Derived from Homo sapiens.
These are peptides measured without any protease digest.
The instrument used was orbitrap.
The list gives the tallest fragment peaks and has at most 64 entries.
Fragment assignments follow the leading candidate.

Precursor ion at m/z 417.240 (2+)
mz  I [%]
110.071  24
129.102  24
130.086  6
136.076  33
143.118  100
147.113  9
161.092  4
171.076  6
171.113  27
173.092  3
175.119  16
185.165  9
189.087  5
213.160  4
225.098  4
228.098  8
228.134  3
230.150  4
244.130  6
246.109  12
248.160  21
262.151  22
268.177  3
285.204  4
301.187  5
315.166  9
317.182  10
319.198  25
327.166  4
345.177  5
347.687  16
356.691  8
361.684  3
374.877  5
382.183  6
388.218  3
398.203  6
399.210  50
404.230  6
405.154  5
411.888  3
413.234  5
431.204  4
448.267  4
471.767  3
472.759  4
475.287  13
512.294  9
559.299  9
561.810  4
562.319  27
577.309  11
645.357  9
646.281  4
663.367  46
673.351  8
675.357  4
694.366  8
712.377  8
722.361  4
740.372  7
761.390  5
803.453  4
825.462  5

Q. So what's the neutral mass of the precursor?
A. 832.465 Da, the result of (m/z minus 1.00728) times 2.

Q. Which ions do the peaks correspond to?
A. y1 +K at 147.113, y2 +T at 248.160, y3 +A at 319.198, y5 +GV at 475.287, y6 +S at 562.319, y7 +T at 663.367, b2 +AV at 171.113, y1-H2O at 129.102, y1-NH3 at 130.086, y2-H2O at 230.150, y3-H2O at 301.187, y7-H2O at 645.357, b5-H2O at 398.203, a2 at 143.118, int(TS-CO) at 161.092, int(TS-H2O) at 171.076, int(AT) at 173.092, int(TS) at 189.087, int(TSG-H2O) at 228.098, int(GVA) at 228.134, int(SGV) at 244.130, int(TSG) at 246.109, int(SGVA) at 315.166, int(VTSG) at 345.177

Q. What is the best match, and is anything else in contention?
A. AVTSGVATK (prob. 0.99)
Probable second peptide in the scan: EYRKYIHSR [z=3] - y1 at 175.119, y2 at 262.151, y3 at 399.210, y4 at 512.294, b4 at 577.309, y5 at 675.357, b5 at 740.372, y6 at 803.453